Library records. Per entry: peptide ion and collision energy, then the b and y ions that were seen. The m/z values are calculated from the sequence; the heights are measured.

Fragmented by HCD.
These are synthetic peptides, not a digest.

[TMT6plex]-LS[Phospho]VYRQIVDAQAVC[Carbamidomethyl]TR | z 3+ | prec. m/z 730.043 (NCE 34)
175.119; 56 y1
268.136; 4 y4++
276.167; 9 y2
343.254; 59 b1
367.684; 2 y6++
436.197; 10 y3
464.746; 31 b5++
510.253; 10 b2
528.776; 23 b6++
535.266; 14 y4
585.318; 31 b7++
606.303; 20 y5
609.321; 3 b3
634.852; 27 b8++
692.365; 73 b9++
708.872; 14 y12++
727.884; 8 b10++
734.361; 19 y6
772.384; 6 b4
790.404; 15 y13++
791.913; 13 b11++
805.398; 100 y7
839.938; 34 y14++
920.425; 31 y8
1019.494; 20 y9
1132.578; 8 y10
1260.636; 8 y11

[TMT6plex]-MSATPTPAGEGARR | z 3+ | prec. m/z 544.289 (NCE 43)
175.119; 54 y1
230.143; 17 y4++
294.664; 1 y5++
323.175; 5 y6++
331.220; 2 y2
358.694; 4 y7++
361.211; 19 b1
402.257; 1 y3
407.220; 54 y8++
448.243; 31 b2
457.744; 2 y9++
459.279; 11 y4
506.270; 7 y10++
519.280; 72 b3
556.794; 2 y11++
588.321; 2 y5
620.328; 100 b4
635.829; 3 y13++
645.343; 10 y6
716.380; 8 y7
717.380; 4 b5
728.874; 2 b13++
813.433; 14 y8
818.428; 10 b6
914.480; 1 y9
1011.533; 3 y10

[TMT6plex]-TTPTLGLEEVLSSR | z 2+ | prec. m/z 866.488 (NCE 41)
175.119; 44 y1
262.151; 15 y2
331.218; 100 b1
349.183; 16 y3
432.266; 62 b2
462.267; 16 y4
561.336; 43 y5
630.366; 28 b4
690.378; 37 y6
743.450; 25 b5
800.472; 63 b6
819.421; 12 y7
913.556; 20 b7
932.505; 8 y8
989.526; 33 y9
1042.598; 17 b8
1102.610; 20 y10
1171.641; 29 b9
1203.658; 13 y11
1270.709; 11 b10
1300.711; 76 y12
1383.793; 3 b11
1401.758; 17 y13

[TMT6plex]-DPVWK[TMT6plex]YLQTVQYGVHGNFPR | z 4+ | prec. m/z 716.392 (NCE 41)
175.119; 25 y1
272.172; 17 y2
345.197; 74 b1
364.185; 57 y6++
442.250; 17 b2
533.283; 11 y4
541.318; 32 b3
542.831; 100 b5++
590.305; 79 y5
624.363; 85 b6++
680.905; 61 b7++
727.363; 54 y6
744.934; 63 b8++
795.458; 42 b9++
826.432; 6 y7
844.992; 10 b10++
883.453; 28 y8
909.022; 8 b11++
1046.517; 18 y9